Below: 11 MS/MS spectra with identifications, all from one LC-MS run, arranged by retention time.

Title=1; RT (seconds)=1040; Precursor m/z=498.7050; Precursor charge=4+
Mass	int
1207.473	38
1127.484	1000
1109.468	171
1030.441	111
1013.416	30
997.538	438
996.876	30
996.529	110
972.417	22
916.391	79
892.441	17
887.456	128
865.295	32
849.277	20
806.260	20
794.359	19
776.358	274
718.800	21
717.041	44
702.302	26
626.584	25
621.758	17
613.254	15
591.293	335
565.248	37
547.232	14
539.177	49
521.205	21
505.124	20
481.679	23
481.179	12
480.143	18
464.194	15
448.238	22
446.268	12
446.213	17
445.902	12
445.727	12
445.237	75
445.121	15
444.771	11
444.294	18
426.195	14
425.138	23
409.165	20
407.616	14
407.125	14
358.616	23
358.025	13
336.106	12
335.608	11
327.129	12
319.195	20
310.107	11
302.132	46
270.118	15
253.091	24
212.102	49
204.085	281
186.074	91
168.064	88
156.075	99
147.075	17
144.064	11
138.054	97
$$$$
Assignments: y10 at 1127.484; y10-H2O at 1109.468; y9 at 1030.441; y1 at 156.075; y8 at 916.391; b5 at 539.177; PN internal at 212.102; y5 at 565.248; b8 at 865.295; y9-NH3 at 1013.416; y6 at 702.302; y17^3+ at 626.584; y2-NH3 at 253.091; GDHD internal at 425.138; b9^2+ at 481.679; y13-NH3^2+ at 718.800; y7^2+ at 409.165; y11^2+ at 621.758; y4 at 464.194; y11-NH3^2+ at 613.254; y2 at 270.118; y5-H2O at 547.232; DPNV internal at 426.195; b4-NH3 at 407.125; DPN internal at 327.129; b6-NH3^2+ at 310.107
Assignment: NGDHDPNDPNVDHTGHNH
Chance of being right: 0.99
Not ruled out: none close
Calculated monoisotopic mass: 1990.7902 Da
Cleavages seen: 12 of 17

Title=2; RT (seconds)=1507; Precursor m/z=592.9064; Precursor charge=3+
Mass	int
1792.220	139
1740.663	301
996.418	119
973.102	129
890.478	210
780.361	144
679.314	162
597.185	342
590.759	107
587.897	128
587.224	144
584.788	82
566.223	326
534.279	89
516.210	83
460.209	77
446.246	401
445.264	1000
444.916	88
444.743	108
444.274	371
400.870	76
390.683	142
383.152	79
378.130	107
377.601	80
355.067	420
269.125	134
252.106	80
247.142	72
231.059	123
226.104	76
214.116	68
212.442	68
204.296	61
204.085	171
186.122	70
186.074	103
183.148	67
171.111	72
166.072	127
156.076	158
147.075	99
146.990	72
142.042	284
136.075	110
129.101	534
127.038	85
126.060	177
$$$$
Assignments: b5 at 597.185; y5 at 566.223; y6 at 679.314; y1 at 156.076; prec-NH3^3+ at 587.224; y7 at 780.361; y7^2+ at 390.683; y11^2+ at 590.759; b2 at 252.106; y4^2+ at 226.104
Assignment: NHDDDPSDTTIDHTGH
Chance of being right: 0.90
Not ruled out: none close
Calculated monoisotopic mass: 1775.6983 Da
Cleavages seen: 7 of 15

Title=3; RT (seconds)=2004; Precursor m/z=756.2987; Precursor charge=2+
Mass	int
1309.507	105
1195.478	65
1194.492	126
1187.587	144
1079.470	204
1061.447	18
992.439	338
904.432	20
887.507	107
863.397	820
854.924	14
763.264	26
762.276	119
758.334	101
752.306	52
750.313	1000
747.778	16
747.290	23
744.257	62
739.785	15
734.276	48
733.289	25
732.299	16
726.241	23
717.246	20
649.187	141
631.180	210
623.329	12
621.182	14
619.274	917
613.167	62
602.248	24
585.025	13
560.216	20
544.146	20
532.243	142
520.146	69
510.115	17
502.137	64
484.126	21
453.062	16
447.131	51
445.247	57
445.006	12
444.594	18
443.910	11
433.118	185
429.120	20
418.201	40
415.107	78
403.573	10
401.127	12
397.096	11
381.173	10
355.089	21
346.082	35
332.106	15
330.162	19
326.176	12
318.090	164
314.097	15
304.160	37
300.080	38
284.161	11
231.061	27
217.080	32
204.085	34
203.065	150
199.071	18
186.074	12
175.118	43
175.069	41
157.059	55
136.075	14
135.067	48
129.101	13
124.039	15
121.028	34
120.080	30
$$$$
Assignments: y6 at 750.313; y5 at 619.274; y7 at 863.397; y8 at 992.439; b6-H2O at 631.180; y9 at 1079.470; b4 at 433.118; b3 at 318.090; b2 at 203.065; y4 at 532.243; b6 at 649.187; y10 at 1194.492; b7 at 762.276; b4-H2O at 415.107; b5 at 520.146; b5-H2O at 502.137; b7-H2O at 744.257; DDSE internal at 447.131; a7 at 734.276; y1 at 175.118; a2 at 175.069; y3 at 418.201; b3-H2O at 300.080; y2 at 304.160; DDD internal at 346.082; SE internal at 217.080; DD internal at 231.061; y6-NH3 at 733.289; y5-NH3 at 602.248; prec-H2O^2+ at 747.290; SEL internal at 330.162; SE-H2O internal at 199.071; prec-NH3^2+ at 747.778; y6-H2O at 732.299; DSE internal at 332.106; DSE-H2O internal at 314.097
Assignment: SDDDSELMSNNER
Chance of being right: 0.99
Not ruled out: none close
Calculated monoisotopic mass: 1510.5842 Da
Cleavages seen: 11 of 12

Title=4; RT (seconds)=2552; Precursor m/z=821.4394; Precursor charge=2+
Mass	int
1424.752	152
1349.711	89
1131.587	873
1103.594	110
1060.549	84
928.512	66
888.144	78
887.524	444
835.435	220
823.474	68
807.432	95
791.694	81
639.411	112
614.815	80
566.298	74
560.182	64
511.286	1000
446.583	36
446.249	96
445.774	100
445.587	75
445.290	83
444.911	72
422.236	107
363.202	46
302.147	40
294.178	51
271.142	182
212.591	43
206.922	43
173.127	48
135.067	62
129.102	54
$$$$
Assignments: y5 at 511.286; b11 at 1131.587; b8 at 835.435; b14 at 1424.752; y11 at 1103.594; PPVQ internal at 422.236; y8 at 807.432; b10 at 1060.549; b12^2+ at 614.815; b11^2+ at 566.298; PPV internal at 294.178
Assignment: RPPSTPQAPQAPPVQA
Chance of being right: 0.90
Not ruled out: none close
Calculated monoisotopic mass: 1640.8635 Da
Cleavages seen: 6 of 15

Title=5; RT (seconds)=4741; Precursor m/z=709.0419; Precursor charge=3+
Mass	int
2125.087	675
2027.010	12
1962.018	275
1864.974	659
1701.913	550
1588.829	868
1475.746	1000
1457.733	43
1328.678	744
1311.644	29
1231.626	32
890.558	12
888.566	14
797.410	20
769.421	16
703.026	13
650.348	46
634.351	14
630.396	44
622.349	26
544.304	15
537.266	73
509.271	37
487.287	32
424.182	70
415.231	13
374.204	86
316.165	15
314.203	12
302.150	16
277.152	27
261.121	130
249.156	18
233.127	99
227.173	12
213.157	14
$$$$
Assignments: y14 at 1475.746; y15 at 1588.829; y13 at 1328.678; prec at 2125.087; y17 at 1864.974; y16 at 1701.913; y18 at 1962.018; b2 at 261.121; a2 at 233.127; PYL internal at 374.204; b4 at 537.266; b3 at 424.182; b5 at 650.348; y5 at 630.396; y14-H2O at 1457.733; a4 at 509.271; PYLI internal at 487.287; y12 at 1231.626; y13-NH3 at 1311.644; YL internal at 277.152; a5 at 622.349; b6 at 797.410; YL-CO internal at 249.156; a6 at 769.421; FPA internal at 316.165; PYLIF internal at 634.351; y2-H2O at 213.157; prec-H2O^3+ at 703.026; LI internal at 227.173
Assignment: YPYLIFPASPSSGDSRRLV
Chance of being right: 0.90
Not ruled out: none close
Calculated monoisotopic mass: 2124.1004 Da
Cleavages seen: 8 of 18

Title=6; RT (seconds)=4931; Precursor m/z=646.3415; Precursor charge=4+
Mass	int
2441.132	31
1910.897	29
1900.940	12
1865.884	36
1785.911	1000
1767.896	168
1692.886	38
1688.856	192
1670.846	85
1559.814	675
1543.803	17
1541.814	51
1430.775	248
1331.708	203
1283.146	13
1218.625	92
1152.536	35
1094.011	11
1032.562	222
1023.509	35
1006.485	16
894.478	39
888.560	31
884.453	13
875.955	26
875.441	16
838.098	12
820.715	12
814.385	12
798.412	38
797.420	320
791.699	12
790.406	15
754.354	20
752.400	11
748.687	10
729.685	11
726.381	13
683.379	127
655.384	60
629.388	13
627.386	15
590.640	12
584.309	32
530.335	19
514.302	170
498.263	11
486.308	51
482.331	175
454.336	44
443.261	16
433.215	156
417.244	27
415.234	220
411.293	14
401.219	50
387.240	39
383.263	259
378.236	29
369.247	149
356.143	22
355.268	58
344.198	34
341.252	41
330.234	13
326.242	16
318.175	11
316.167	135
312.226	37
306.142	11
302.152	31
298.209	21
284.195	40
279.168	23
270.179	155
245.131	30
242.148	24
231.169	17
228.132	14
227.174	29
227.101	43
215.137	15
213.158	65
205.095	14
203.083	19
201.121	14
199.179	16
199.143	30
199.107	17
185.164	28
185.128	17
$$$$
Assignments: y15 at 1785.911; y13 at 1559.814; b8 at 797.420; y12 at 1430.775; y8 at 1032.562; y11 at 1331.708; y14 at 1688.856; y15-H2O at 1767.896; LGV internal at 270.179; b7 at 683.379; y10 at 1218.625; y14-H2O at 1670.846; VL internal at 213.158; a7 at 655.384; y13-H2O at 1541.814; PE internal at 227.101; VLA internal at 284.195; b9 at 894.478; b10 at 1023.509; b6 at 584.309; VL-CO internal at 185.164; PEE internal at 356.143; PE-CO internal at 199.107; LA internal at 185.128; b10-NH3 at 1006.485; y15-H2O^2+ at 884.453
Assignment: AGERLGVNPEEVLADLRARNQFQ
Chance of being right: 0.90
Not ruled out: none close
Calculated monoisotopic mass: 2581.3361 Da
Cleavages seen: 9 of 22

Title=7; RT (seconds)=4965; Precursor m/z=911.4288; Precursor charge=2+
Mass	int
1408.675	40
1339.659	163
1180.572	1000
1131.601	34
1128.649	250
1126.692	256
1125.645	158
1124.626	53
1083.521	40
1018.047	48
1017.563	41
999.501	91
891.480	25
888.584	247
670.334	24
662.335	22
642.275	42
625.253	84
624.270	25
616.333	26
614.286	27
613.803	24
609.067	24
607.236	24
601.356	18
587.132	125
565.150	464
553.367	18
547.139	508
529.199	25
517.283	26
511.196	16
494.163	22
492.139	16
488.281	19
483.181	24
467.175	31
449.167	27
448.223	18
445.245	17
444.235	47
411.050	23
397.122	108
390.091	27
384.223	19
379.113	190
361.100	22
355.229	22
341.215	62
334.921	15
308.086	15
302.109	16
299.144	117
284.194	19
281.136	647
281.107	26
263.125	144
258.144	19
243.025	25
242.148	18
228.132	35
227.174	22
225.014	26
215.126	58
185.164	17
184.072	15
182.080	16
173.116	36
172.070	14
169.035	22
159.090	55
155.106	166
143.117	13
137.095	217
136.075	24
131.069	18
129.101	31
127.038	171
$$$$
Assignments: y9 at 1180.572; b13 at 1339.659; b7-NH3 at 625.253; Imm-W at 159.090; b7 at 642.275; y11 at 1408.675; y8 at 1083.521; a7 at 614.286; b7-H2O at 624.270; b6 at 529.199; b12^2+ at 613.803; Imm-Y at 136.075; y3 at 483.181; b13^2+ at 670.334; y1 at 182.080; b6-H2O at 511.196; b2 at 172.070
Assignment: NGGGQDLPPSRFLWDY
Chance of being right: 0.99
Not ruled out: none close
Calculated monoisotopic mass: 1820.8482 Da
Cleavages seen: 8 of 15

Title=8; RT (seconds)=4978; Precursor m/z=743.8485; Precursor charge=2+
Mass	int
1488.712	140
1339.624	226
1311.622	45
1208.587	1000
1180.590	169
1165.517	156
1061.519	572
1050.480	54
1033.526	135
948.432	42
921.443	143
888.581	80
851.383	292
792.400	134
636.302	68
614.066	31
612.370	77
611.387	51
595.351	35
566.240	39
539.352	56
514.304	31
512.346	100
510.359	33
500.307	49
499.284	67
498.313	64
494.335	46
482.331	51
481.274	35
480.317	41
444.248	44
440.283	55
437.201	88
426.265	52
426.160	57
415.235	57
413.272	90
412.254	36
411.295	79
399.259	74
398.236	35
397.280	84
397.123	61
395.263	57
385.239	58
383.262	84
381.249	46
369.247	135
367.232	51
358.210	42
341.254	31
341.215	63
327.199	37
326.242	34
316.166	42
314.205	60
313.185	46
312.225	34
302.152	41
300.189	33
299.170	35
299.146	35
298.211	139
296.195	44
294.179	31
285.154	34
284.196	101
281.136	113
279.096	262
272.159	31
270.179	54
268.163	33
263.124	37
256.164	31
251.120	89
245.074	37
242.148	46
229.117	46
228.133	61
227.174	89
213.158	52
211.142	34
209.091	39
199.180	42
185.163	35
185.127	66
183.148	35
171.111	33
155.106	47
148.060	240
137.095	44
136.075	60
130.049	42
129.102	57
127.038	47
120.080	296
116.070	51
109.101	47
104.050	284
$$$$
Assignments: b10 at 1208.587; b9 at 1061.519; Imm-F at 120.080; b7 at 851.383; Imm-M at 104.050; y2 at 279.096; y1 at 148.060; b11 at 1339.624; a10 at 1180.590; y9 at 1165.517; y7 at 921.443; a9 at 1033.526; y6 at 792.400; b4 at 437.201; y5 at 636.302; y8 at 1050.480; ID internal at 229.117; a11 at 1311.622; b8 at 948.432; y1-H2O at 130.049; PIF internal at 358.210; b2 at 209.091; b5 at 566.240; DE internal at 245.074; PI-CO internal at 183.148; PI internal at 211.142; a3 at 294.179
Assignment: (-17.03)-QPIDEERPIFME
Chance of being right: 0.99
Not ruled out: none close
Calculated monoisotopic mass: 1485.6810 Da
Cleavages seen: 10 of 11

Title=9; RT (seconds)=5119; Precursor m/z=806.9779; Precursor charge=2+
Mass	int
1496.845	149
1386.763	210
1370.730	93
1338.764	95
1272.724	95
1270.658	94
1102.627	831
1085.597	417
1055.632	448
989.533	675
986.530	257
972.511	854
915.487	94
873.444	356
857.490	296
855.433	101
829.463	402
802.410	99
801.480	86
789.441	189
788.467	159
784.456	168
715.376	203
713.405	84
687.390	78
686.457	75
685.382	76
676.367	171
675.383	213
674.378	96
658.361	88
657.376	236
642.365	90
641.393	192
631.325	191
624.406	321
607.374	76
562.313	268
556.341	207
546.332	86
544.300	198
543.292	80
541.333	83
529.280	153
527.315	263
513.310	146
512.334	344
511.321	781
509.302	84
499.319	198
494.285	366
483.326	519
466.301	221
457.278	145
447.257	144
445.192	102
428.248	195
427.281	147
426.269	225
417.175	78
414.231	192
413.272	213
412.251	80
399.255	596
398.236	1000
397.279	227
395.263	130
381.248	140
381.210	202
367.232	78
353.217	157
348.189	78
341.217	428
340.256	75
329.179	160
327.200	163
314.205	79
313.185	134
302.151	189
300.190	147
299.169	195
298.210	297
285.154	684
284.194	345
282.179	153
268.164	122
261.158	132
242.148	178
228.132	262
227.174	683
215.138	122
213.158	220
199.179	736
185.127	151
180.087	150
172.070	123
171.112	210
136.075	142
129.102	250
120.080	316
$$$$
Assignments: b4 at 398.236; y10-NH3 at 972.511; y11 at 1102.627; b5 at 511.321; a2 at 199.179; ING internal at 285.154; b2 at 227.174; y10 at 989.533; a5 at 483.326; b3 at 341.217; y11-NH3 at 1085.597; b5-NH3 at 494.285; GLI internal at 284.194; b6 at 624.406; y14 at 1386.763; y6-NH3 at 556.341; b4-NH3 at 381.210; y5-NH3 at 499.319; DLGK internal at 414.231; IGM internal at 302.151; y8-NH3 at 784.456; b15 at 1496.845; y13 at 1272.724; b13 at 1338.764; y9-NH3 at 915.487; y8 at 801.480; b14^2+ at 713.405; y11-NH3^2+ at 543.292; IGMD internal at 417.175; b6-NH3 at 607.374; y14-NH3^2+ at 685.382; y7 at 686.457
Assignment: LINGLIGMDLGKLSAV-(-0.98)
Chance of being right: 0.99
Not ruled out: none close
Calculated monoisotopic mass: 1611.9382 Da
Cleavages seen: 10 of 15

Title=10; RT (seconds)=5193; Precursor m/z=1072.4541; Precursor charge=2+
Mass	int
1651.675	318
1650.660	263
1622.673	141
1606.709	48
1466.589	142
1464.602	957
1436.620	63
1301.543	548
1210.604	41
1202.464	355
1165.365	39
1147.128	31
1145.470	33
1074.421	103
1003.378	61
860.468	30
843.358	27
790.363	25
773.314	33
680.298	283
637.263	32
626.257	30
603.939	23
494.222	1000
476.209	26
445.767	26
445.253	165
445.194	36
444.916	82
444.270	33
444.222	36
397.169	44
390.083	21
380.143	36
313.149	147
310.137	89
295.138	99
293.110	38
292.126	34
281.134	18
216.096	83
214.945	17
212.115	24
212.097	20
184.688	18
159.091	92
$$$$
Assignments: y4 at 494.222; b12 at 1464.602; b11 at 1301.543; b10 at 1202.464; b13 M+1 at 1651.675; y5 at 680.298; b13 at 1650.660; PSQ internal at 313.149; a13 at 1622.673; b9 at 1074.421; PSQ-H2O internal at 295.138; Imm-W at 159.091; y2 at 310.137; SQ internal at 216.096; b8 at 1003.378; y3 at 397.169; y2-NH3 at 293.110; y3-NH3 at 380.143; y2-H2O at 292.126; b6 at 773.314; b5 at 626.257; y6 at 843.358; y4-H2O at 476.209
Assignment: (-17.03)-QFETHFDDAQVYWPSQY
Chance of being right: 0.99
Not ruled out: none close
Calculated monoisotopic mass: 2142.8959 Da
Cleavages seen: 10 of 16

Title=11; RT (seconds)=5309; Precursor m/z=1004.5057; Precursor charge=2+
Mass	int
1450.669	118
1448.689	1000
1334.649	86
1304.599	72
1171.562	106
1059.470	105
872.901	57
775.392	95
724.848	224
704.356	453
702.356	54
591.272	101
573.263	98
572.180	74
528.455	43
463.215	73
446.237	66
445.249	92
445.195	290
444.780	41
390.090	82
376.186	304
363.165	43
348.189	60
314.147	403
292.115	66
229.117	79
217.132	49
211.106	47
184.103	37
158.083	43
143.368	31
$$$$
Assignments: b13 at 1448.689; b6 at 704.356; b3 at 376.186; b13^2+ at 724.848; b5 at 591.272; b5-H2O at 573.263; b7 at 775.392; b12 at 1334.649; b2 at 229.117; b4 at 463.215; a3 at 348.189; b2-H2O at 211.106; FSQ internal at 363.165
Assignment: (+42.01)-SVFSQLAESSKQNPFSLP
Chance of being right: 0.90
Not ruled out: none close
Calculated monoisotopic mass: 2006.9949 Da
Cleavages seen: 8 of 17

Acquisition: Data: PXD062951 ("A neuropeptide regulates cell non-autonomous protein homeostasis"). Sample source (organism): Caenorhabditis elegans. Frozen worm pellets homogenized in 90:9:1 methanol/water/acetic acid, sonicated, delipidated with hexane, size-exclusion filtered (>700 Da) and C18 desalted; peptidomics on a Q Exactive. Experimental condition: material: whole worms (adult hermaphrodites); time: day 2 of adulthood; medium: liquid culture with E. coli OP50; extract: methanol/water/acetic acid peptide extract, delipidated, size-excluded, C18 desalted. Prep note: protease digestion skipped. Data acquired on Q Exactive.